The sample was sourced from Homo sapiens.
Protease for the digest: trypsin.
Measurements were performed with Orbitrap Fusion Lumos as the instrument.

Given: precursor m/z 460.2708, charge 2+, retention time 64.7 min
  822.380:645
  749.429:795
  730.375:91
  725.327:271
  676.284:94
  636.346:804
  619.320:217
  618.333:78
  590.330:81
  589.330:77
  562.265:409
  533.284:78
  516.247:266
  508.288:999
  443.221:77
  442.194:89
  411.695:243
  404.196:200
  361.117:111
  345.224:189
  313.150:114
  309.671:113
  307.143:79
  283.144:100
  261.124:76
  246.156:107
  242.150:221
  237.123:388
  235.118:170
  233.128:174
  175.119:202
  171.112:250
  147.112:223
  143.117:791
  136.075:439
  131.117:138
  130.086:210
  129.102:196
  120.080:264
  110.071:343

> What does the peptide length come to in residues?
Number of residues: 8.

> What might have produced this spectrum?
GILQYVAR
Reliability: 99%
Runners-up: none in contention

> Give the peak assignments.
* 136.075 = Imm-Y
* 143.117 = a2
* 171.112 = b2
* 175.119 = y1
* 242.150 = int(LQ)
* 246.156 = y2
* 345.224 = y3
* 508.288 = y4
* 619.320 = y5-NH3
* 636.346 = y5
* 749.429 = y6

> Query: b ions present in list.
b2.

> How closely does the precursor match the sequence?
The computed m/z is 460.2716; the error is therefore -1.8 ppm.

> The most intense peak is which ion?
What appears at m/z 508.288 is y4, namely the last 4 residues (YVAR), charge 1+.

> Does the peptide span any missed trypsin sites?
None present.